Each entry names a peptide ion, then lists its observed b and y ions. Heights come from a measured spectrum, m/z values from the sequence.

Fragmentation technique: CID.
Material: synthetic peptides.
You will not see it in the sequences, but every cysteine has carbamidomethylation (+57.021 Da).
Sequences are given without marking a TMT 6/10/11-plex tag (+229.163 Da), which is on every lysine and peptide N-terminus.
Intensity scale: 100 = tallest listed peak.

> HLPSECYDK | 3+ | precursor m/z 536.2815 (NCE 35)
240.66/1.0 [b2++]
246.15/4.0 [y2++]
289.19/3.0 [b3++]
327.69/6.0 [y3++]
332.70/9.0 [b4++]
367.23/9.0 [b1]
376.28/37.0 [y1]
397.22/23.0 [b5++]
407.70/24.0 [y4++]
472.22/6.0 [y5++]
477.24/100.0 [b6++]
480.31/44.0 [b2]
491.30/76.0 [y2]
515.74/14.0 [y6++]
558.77/10.0 [b7++]
564.27/39.0 [y7++]
577.37/1.0 [b3]
616.28/19.0 [b8++]
620.81/10.0 [y8++]
654.37/50.0 [y3]
664.40/7.0 [b4]
793.44/17.0 [b5]
814.40/15.0 [y4]
943.44/2.0 [y5]
953.47/5.0 [b6]
1030.47/1.0 [y6]

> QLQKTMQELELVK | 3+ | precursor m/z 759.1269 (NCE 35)
358.23/7.0 [b1]
376.28/28.0 [y1]
415.78/2.0 [y5++]
471.31/6.0 [b2]
475.34/24.0 [y2]
478.82/6.0 [b4++]
480.30/2.0 [y6++]
529.34/19.0 [b5++]
588.43/39.0 [y3]
594.86/27.0 [b6++]
599.37/6.0 [b3]
609.85/2.0 [y8++]
658.89/34.0 [b7++]
660.38/5.0 [y9++]
717.47/34.0 [y4]
723.41/96.0 [b8++]
779.96/20.0 [b9++]
830.55/27.0 [y5]
839.00/8.0 [y10++]
844.48/100.0 [b10++]
901.02/29.0 [b11++]
903.03/11.0 [y11++]
950.55/19.0 [b12++]
956.63/2.0 [b4]
959.60/26.0 [y6]
1057.68/2.0 [b5]
1087.66/7.0 [y7]
1188.72/4.0 [b6]
1218.70/2.0 [y8]
1316.78/2.0 [b7]
1319.74/3.0 [y9]
1687.95/1.0 [b10]
1801.03/1.0 [b11]

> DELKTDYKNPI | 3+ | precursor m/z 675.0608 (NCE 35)
229.15/1.0 [y2]
345.20/9.0 [b1]
472.79/5.0 [b4++]
474.24/5.0 [b2]
523.32/2.0 [b5++]
580.83/100.0 [b6++]
587.32/3.0 [b3]
662.36/6.0 [b7++]
700.46/2.0 [y4]
718.93/2.0 [y8++]
775.47/9.0 [y9++]
839.99/16.0 [y10++]
840.99/7.0 [b8++]
863.52/36.0 [y5]
898.01/21.0 [b9++]
978.55/3.0 [y6]
1079.59/2.0 [y7]
1160.66/3.0 [b6]

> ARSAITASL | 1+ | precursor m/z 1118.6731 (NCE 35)
457.31/30.4 [b2]
544.34/8.9 [b3]
615.38/15.2 [b4]
728.46/27.9 [b5]
818.47/24.0 [y8]
829.51/17.7 [b6]
900.55/35.4 [b7]
987.58/100.0 [b8]